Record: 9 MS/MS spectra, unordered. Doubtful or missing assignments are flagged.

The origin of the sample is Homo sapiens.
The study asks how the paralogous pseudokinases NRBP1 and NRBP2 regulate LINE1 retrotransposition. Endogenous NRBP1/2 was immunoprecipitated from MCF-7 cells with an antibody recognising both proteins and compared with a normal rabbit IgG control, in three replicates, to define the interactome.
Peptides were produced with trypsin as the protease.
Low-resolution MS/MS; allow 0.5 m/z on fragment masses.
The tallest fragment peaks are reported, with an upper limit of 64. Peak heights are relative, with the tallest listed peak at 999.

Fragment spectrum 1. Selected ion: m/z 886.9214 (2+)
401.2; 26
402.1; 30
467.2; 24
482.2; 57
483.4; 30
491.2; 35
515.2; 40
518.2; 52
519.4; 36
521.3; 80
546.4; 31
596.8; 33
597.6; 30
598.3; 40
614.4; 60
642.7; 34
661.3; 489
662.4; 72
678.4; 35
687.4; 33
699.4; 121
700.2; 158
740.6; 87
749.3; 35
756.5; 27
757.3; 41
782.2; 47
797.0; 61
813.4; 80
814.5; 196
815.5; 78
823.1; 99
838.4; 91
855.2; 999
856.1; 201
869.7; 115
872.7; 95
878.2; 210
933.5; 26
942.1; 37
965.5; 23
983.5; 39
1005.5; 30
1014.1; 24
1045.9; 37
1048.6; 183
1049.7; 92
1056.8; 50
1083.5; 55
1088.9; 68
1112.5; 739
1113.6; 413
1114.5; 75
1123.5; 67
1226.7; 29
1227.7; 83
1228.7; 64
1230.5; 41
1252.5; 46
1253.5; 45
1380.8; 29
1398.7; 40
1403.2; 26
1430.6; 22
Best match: M(+15.99)LDGLDPHPM(+15.99)LPNYK - confident, 99%
Modifications: oxidation on M1 and oxidation on M10 | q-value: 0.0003 | Species: Homo sapiens
Ion assignments:
mz,ion
518.2,a5
521.3,y4
546.4,b5
614.4,y10(2+)
661.3,b6
662.4,b6 13C
699.4,y12(2+)
740.6,b7-H2O
813.4,y14(2+)
878.2,precursor-H2O(2+)
1112.5,y9
1113.6,y9 13C
1227.7,y10
1228.7,y10 13C
1252.5,b11
1253.5,b11 13C

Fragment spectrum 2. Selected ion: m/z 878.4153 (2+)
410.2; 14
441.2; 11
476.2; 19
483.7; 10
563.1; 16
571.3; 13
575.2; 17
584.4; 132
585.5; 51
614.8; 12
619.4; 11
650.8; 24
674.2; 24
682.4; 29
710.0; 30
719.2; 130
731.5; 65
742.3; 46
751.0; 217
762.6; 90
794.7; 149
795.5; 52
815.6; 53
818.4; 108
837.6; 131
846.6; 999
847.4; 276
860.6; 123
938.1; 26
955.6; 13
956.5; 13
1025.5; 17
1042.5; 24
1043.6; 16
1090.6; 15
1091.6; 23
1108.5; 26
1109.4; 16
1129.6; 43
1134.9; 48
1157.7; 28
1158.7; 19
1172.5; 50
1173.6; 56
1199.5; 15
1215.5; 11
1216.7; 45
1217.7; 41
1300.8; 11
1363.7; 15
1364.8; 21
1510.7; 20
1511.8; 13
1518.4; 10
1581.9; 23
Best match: APSHM(+15.99)SSSHSFPQLAR - confident, 99%
Modifications: oxidation on M5 | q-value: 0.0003 | Species: Homo sapiens
Ion assignments:
mz,ion
584.4,y5
585.5,y5 13C
682.4,y12(2+)
731.5,y6
751.0,y13(2+)
794.7,y14(2+)
818.4,y7
1042.5,y9
1043.6,y9 13C
1129.6,y10
1172.5,b11
1216.7,y11
1217.7,y11 13C
1510.7,b14
1511.8,b14 13C
1581.9,b15

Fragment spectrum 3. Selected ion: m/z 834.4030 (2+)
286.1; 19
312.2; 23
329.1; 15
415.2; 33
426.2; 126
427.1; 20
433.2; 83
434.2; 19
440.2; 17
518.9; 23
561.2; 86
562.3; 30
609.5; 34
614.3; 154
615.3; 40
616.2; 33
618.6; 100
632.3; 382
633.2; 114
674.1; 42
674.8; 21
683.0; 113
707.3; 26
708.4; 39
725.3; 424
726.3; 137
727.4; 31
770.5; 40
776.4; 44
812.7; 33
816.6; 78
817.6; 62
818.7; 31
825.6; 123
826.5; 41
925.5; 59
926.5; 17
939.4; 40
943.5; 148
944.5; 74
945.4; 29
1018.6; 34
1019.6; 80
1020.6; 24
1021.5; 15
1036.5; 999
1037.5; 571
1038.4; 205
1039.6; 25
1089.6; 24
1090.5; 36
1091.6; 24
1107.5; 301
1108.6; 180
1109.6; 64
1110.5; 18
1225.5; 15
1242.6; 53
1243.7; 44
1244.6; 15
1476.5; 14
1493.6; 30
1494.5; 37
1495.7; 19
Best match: SSEEKAPTLPSDNHR - confident, 98%
Modifications: none | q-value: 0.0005 | Species: Homo sapiens
Ion assignments:
mz,ion
286.1,b3-H2O
312.2,y2
415.2,b4-H2O
426.2,y3
427.1,y3 13C
433.2,b4
434.2,b4 13C
518.9,y9(2+)
561.2,b5
562.3,b5 13C
614.3,b6-H2O
618.6,y11(2+)
632.3,b6
633.2,b6 13C
683.0,y12(2+)
707.3,y6-H2O
708.4,y6-NH3
725.3,y6
726.3,y6 13C
825.6,precursor-H2O(2+)
925.5,b9-H2O
939.4,y8
943.5,b9
944.5,b9 13C
1019.6,y9-NH3
1020.6,y9-NH3 13C
1036.5,y9
1037.5,y9 13C
1089.6,y10-H2O
1090.5,y10-NH3
1091.6,y10-NH3 13C
1107.5,y10
1108.6,y10 13C
1225.5,b12-NH3
1242.6,b12
1243.7,b12 13C

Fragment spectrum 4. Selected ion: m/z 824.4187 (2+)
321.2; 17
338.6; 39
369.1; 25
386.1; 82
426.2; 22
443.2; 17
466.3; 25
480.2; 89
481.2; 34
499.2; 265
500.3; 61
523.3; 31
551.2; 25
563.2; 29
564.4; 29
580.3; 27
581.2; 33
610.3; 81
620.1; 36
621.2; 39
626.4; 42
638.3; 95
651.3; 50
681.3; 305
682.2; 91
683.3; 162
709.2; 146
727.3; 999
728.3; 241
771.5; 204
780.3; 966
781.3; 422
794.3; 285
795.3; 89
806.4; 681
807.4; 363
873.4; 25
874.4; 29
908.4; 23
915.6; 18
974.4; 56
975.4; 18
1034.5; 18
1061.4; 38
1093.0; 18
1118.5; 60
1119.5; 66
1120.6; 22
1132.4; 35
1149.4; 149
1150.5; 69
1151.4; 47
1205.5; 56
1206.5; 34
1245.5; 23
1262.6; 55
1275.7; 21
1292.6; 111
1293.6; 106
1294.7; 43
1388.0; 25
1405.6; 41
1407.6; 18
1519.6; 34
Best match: KNISSGSTTSADLPNR - confident, 99%
Modifications: none | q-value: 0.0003 | Species: Homo sapiens
Ion assignments:
mz,ion
369.1,y3-NH3
386.1,y3
426.2,b4-NH3
443.2,b4
499.2,y4
500.3,y4 13C
873.4,y8
974.4,y9
975.4,y9 13C
1034.5,b11
1061.4,y10
1118.5,y11
1132.4,b12-NH3
1149.4,b12
1150.5,b12 13C
1205.5,y12
1206.5,y12 13C
1245.5,b13-NH3
1262.6,b13
1292.6,y13
1293.6,y13 13C
1405.6,y14
1519.6,y15

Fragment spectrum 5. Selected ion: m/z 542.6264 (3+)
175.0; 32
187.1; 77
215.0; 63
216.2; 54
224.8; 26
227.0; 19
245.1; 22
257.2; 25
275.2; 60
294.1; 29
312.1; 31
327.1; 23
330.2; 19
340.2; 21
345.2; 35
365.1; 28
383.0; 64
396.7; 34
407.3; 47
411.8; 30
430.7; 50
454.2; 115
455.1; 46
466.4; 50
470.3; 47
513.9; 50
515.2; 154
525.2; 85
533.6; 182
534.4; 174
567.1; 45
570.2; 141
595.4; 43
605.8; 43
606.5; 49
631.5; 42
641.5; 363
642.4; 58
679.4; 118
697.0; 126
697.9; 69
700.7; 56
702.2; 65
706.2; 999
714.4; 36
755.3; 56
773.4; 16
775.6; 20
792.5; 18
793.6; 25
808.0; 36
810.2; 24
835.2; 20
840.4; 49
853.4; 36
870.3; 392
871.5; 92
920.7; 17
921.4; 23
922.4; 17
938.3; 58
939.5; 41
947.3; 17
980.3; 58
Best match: SKEAEAAFLNVYKR - confident, 99%
Modifications: none | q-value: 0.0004 | Species: Homo sapiens
Ion assignments:
mz,ion
175.0,y1
327.1,b3-H2O
345.2,b3
466.4,y3
470.3,y7(2+)
641.5,y11(2+)
679.4,y5
697.0,y12-H2O(2+)
706.2,y12(2+)
792.5,y6
939.5,y7

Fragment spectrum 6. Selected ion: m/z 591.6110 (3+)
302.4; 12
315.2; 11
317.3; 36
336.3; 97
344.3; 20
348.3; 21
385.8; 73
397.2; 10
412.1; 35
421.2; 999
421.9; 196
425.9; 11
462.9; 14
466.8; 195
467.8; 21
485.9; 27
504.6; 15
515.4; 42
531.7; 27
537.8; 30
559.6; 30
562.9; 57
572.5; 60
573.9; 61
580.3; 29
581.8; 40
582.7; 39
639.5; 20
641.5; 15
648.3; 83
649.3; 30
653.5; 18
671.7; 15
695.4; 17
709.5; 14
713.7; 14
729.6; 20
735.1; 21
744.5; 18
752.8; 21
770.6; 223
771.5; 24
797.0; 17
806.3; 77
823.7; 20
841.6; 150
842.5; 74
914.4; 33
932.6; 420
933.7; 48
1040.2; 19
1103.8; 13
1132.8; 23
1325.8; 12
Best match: M(+15.99)VSSAFTTEMIEAPSR - possible, 40%; or anything else - possible, 60%
Ion assignments:
mz,ion
421.2,b4 or b8(2+)
466.8,y8(2+)
485.9,b9(2+)
639.5,b6
841.6,b8
842.5,b8 13C
932.6,y8
933.7,y8 13C

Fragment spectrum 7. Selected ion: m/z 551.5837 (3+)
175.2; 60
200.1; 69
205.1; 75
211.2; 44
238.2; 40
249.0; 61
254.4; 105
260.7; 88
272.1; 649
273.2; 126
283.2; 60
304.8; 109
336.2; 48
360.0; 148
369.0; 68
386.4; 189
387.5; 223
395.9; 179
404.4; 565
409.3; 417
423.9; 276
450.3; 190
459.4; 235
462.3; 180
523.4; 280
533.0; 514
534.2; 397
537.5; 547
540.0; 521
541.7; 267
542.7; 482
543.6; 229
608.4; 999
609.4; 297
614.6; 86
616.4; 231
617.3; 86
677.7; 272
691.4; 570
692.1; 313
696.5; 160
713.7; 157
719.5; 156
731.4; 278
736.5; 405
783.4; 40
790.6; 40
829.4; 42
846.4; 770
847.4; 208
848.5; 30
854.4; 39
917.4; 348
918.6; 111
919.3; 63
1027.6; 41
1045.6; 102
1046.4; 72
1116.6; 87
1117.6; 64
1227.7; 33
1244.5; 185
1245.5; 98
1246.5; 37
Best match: ARGSEDDDAQAQHPR - confident, 99%
Modifications: none | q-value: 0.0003 | Species: Homo sapiens
Ion assignments:
mz,ion
175.2,y1
211.2,b2-NH3
272.1,y2
304.8,y5(2+)
369.0,y6(2+)
404.4,y7(2+)
409.3,y3
423.9,b8(2+)
450.3,b9-H2O(2+)
459.4,b9(2+)
523.4,b10(2+)
537.5,y4
608.4,y5
609.4,y5 13C
616.4,b6
617.3,b6 13C
691.4,b13(2+)
713.7,y13(2+)
719.5,y6-NH3
731.4,b7
736.5,y6
790.6,y7-NH3
829.4,b8-NH3
846.4,b8
847.4,b8 13C
917.4,b9
918.6,b9 13C
1045.6,b10
1046.4,b10 13C
1116.6,b11
1117.6,b11 13C
1244.5,b12
1245.5,b12 13C

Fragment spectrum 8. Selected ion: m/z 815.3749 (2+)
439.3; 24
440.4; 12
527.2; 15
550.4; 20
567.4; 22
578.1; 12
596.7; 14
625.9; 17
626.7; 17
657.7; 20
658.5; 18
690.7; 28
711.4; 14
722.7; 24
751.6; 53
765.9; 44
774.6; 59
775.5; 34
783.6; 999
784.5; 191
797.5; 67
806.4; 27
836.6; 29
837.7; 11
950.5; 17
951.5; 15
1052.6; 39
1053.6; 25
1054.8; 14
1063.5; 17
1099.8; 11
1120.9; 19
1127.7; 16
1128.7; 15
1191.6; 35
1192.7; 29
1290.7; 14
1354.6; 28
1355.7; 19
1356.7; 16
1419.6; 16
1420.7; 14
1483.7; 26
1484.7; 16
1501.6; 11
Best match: VSEM(+15.99)DSERLQYEK - probable, 90%
Modifications: oxidation on M4 | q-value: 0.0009 | Species: Homo sapiens
Ion assignments:
mz,ion
439.3,y3
567.4,y4
765.9,y12(2+)
806.4,precursor-H2O(2+)
836.6,y6
837.7,y6 13C
950.5,b8
1052.6,y8
1053.6,y8 13C
1063.5,b9
1191.6,b10
1192.7,b10 13C
1354.6,b11
1355.7,b11 13C
1483.7,b12
1484.7,b12 13C

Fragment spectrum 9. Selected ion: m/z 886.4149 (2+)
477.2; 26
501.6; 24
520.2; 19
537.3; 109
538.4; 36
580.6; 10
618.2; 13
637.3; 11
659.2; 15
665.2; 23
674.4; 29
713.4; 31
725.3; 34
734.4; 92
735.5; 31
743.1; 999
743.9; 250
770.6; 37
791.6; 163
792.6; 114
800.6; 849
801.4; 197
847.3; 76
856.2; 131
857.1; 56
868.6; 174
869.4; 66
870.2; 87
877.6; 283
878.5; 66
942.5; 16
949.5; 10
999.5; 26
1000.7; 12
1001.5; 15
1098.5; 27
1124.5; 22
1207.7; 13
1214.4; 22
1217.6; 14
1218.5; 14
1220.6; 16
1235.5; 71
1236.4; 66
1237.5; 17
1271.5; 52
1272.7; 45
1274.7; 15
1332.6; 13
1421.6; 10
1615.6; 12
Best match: GDDGRGGGTGGPNHPPAPR - confident, 99%
Modifications: none | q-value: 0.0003 | Species: Homo sapiens
Ion assignments:
mz,ion
537.3,y5
538.4,y5 13C
674.4,y6
743.1,y16(2+)
791.6,y17-H2O(2+)
800.6,y17(2+)
868.6,y8-NH3
870.2,b11-NH3
877.6,precursor-H2O(2+)
999.5,y10
1000.7,y10 13C
1098.5,b13
1235.5,b14
1236.4,b14 13C
1271.5,y14
1272.7,y14 13C
1332.6,b15